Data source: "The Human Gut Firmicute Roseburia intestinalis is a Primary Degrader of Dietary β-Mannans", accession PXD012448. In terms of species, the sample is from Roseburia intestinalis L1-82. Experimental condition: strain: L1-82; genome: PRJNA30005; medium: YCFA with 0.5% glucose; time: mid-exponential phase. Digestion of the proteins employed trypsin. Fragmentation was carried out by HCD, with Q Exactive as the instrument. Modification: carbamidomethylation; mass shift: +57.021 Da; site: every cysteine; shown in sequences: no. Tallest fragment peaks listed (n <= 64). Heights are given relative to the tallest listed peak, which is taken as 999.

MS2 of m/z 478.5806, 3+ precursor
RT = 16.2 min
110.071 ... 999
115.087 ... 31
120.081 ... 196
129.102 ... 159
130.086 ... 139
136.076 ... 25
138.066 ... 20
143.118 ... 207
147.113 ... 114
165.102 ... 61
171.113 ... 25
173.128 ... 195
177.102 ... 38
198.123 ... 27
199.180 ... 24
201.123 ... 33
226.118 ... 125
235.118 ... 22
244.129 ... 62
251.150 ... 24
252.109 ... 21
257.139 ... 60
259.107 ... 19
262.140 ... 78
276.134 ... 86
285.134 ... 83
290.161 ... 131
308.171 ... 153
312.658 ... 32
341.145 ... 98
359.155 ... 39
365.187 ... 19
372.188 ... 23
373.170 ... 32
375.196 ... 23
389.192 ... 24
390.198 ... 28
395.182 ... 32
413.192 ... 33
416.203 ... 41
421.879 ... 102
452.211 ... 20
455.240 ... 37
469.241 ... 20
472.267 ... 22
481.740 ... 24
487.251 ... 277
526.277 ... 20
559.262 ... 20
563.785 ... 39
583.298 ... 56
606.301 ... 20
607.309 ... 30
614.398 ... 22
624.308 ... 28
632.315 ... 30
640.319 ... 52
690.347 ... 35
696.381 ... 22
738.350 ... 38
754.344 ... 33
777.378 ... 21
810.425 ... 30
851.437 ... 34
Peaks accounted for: 147.113 y1, 262.140 y2, 390.198 y3, 487.251 y4, 244.129 y4²⁺, 624.308 y5, 312.658 y5²⁺, 738.350 y6, 851.437 y7, 563.785 y9²⁺, 632.315 y10²⁺, 421.879 y10³⁺, 171.113 b2, 308.171 b3, 455.240 b4, 583.298 b5, 696.381 b6, 810.425 b7, 129.102 y1-H2O, 130.086 y1-NH3, 372.188 y3-H2O, 373.170 y3-NH3, 469.241 y4-H2O, 606.301 y5-H2O, 481.740 y8-NH3²⁺, 290.161 b3-H2O, 143.118 a2, 198.123 int PQ-CO, 226.118 int PQ, 235.118 int HP, 251.150 int LH, 252.109 int NH, 257.139 int HF-CO, 276.134 int FQ, 285.134 int HF, 341.145 int PQD, 413.192 int HFQ, 526.277 int LHFQ, 110.071 imm(H), 120.081 imm(F)
Top candidate: GLHFQINHPQDK, probability 99%
Modifications: none
Monoisotopic mass: 1432.7211 Da
Precursor error: -0.8 ppm
Share of listed intensity explained: 81%
Bonds covered: 10 of 11
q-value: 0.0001
Residues whose order the peaks leave open: G1-L2